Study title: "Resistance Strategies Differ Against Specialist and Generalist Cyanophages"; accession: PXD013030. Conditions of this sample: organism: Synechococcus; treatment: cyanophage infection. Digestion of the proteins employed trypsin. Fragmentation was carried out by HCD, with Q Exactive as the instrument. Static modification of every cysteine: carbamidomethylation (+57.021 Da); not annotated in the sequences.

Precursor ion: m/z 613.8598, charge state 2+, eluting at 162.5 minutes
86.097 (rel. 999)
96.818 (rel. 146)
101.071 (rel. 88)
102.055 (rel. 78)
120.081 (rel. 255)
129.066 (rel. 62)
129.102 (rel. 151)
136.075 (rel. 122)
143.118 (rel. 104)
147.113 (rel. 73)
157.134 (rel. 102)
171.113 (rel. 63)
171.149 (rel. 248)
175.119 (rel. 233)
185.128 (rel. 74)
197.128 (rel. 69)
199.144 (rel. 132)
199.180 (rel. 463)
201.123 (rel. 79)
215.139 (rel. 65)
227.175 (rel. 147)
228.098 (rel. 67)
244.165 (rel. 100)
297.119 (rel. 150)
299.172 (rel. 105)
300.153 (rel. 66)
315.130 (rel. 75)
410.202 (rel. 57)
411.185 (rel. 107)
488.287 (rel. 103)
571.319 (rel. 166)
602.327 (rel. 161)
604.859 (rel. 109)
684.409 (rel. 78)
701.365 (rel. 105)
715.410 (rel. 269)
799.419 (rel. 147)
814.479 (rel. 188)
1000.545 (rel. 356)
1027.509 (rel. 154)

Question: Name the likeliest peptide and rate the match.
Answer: LLGEVINPFPK
Confidence: 99%

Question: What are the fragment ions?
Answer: y(1) = 147.11, y(2) = 244.17, y(4) = 488.29, y(5) = 602.33, y(6) = 715.41, y(7) = 814.48, y(9) = 1000.55, b(2) = 227.18, y(1)-H2O = 129.10, a(2) = 199.18, parent-H2O(2+) = 604.86, int. LG-CO = 143.12, int. LG = 171.11, int. LGE = 300.15, imm. L/I = 86.10, imm. E = 102.06, imm. F = 120.08

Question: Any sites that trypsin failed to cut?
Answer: The peptide contains none.